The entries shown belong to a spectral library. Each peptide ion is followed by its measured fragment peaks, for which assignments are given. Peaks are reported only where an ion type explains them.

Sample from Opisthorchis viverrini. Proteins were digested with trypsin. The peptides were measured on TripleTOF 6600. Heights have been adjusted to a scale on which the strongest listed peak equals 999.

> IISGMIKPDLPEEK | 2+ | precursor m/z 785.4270
[
moz:276.16, intensity:500, ann:y2
moz:389.18, intensity:558, ann:internal-ISGM
moz:484.26, intensity:159, ann:b5-H2O
moz:502.27, intensity:717, ann:b5
moz:615.34, intensity:877, ann:b6
moz:672.35, intensity:724, ann:y12 2+
moz:776.41, intensity:261, ann:precursor-H2O 2+
moz:827.42, intensity:702, ann:y7
moz:955.52, intensity:999, ann:b9
moz:1068.61, intensity:717, ann:b10
moz:1294.72, intensity:226, ann:b12
moz:1343.67, intensity:877, ann:y12
]
Estimated confidence: 99%

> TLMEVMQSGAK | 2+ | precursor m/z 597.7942
[
moz:187.14, intensity:999, ann:a2
moz:473.23, intensity:66, ann:y5-NH3
moz:490.27, intensity:110, ann:y5
moz:490.72, intensity:176, ann:y9 2+
moz:547.27, intensity:110, ann:y10 2+
moz:621.31, intensity:242, ann:y6
moz:720.37, intensity:352, ann:y7
moz:849.42, intensity:495, ann:y8
moz:963.43, intensity:44, ann:y9-NH3
moz:980.45, intensity:818, ann:y9
]
Estimated confidence: 99%

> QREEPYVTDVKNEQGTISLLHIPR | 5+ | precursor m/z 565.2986
[
moz:136.08, intensity:377, ann:imm Y
moz:217.08, intensity:82, ann:internal-TD
moz:261.66, intensity:144, ann:y4 2+
moz:267.16, intensity:82, ann:b2-H2O
moz:272.18, intensity:165, ann:y2
moz:311.65, intensity:82, ann:b5-H2O 2+
moz:318.20, intensity:82, ann:y5 2+
moz:320.66, intensity:136, ann:b5 2+
moz:372.15, intensity:82, ann:internal-NEQ
moz:385.26, intensity:236, ann:y3
moz:402.19, intensity:110, ann:b6 2+
moz:451.72, intensity:105, ann:b7 2+
moz:522.31, intensity:273, ann:y4
moz:543.25, intensity:226, ann:b4
moz:569.01, intensity:171, ann:y15 3+
moz:635.40, intensity:136, ann:y5
moz:640.31, intensity:171, ann:b5
moz:641.02, intensity:273, ann:y17 3+
moz:674.04, intensity:245, ann:y18 3+
moz:785.35, intensity:152, ann:b6-H2O
moz:803.36, intensity:999, ann:b6
moz:835.52, intensity:253, ann:y7
moz:902.44, intensity:198, ann:b7
moz:948.59, intensity:82, ann:y8
moz:961.03, intensity:82, ann:y17 2+
moz:1094.56, intensity:55, ann:b19 2+
moz:1477.81, intensity:245, ann:y13
]
Estimated confidence: 99%

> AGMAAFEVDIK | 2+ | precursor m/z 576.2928
[
moz:104.05, intensity:328, ann:imm M
moz:260.10, intensity:907, ann:b3
moz:260.20, intensity:174, ann:y2
moz:331.14, intensity:251, ann:b4
moz:402.18, intensity:385, ann:b5
moz:567.78, intensity:232, ann:precursor-NH3 2+
moz:603.34, intensity:469, ann:y5
moz:732.38, intensity:154, ann:y6-H2O
moz:750.40, intensity:921, ann:y6
moz:777.35, intensity:294, ann:b8
moz:804.41, intensity:154, ann:y7-NH3
moz:892.37, intensity:154, ann:b9
moz:892.48, intensity:999, ann:y8
moz:1023.52, intensity:307, ann:y9
]
Estimated confidence: 98%

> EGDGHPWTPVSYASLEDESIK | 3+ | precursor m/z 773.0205
[
moz:136.07, intensity:481, ann:imm Y
moz:476.27, intensity:154, ann:y4
moz:480.21, intensity:94, ann:b9-H2O 2+
moz:496.18, intensity:171, ann:b5
moz:591.30, intensity:406, ann:y5
moz:690.30, intensity:94, ann:b13-H2O 2+
moz:702.33, intensity:103, ann:y6-H2O
moz:720.33, intensity:528, ann:y6
moz:733.83, intensity:138, ann:b14-H2O 2+
moz:833.42, intensity:546, ann:y7
moz:862.34, intensity:198, ann:b8-H2O
moz:880.35, intensity:258, ann:b8
moz:920.47, intensity:999, ann:y8
moz:973.47, intensity:134, ann:y9-H2O
moz:977.42, intensity:288, ann:b9
moz:991.51, intensity:509, ann:y9
moz:1058.47, intensity:126, ann:b10-H2O
moz:1076.48, intensity:412, ann:b10
moz:1145.50, intensity:479, ann:b11-H2O
moz:1154.57, intensity:378, ann:y10
moz:1163.51, intensity:277, ann:b11
moz:1241.59, intensity:459, ann:y11
moz:1308.56, intensity:330, ann:b12-H2O
moz:1326.58, intensity:157, ann:b12
moz:1397.62, intensity:330, ann:b13
moz:1437.70, intensity:253, ann:y13
moz:1484.65, intensity:170, ann:b14
]
Estimated confidence: 99%

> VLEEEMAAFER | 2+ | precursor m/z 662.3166
[
moz:120.08, intensity:319, ann:imm F
moz:185.17, intensity:858, ann:a2
moz:213.16, intensity:999, ann:b2
moz:451.23, intensity:478, ann:y3
moz:522.27, intensity:930, ann:y4
moz:593.31, intensity:481, ann:y5
moz:724.33, intensity:959, ann:y6
moz:982.45, intensity:956, ann:y8
moz:1111.46, intensity:956, ann:y9
moz:1224.55, intensity:481, ann:y10
]
Estimated confidence: 99%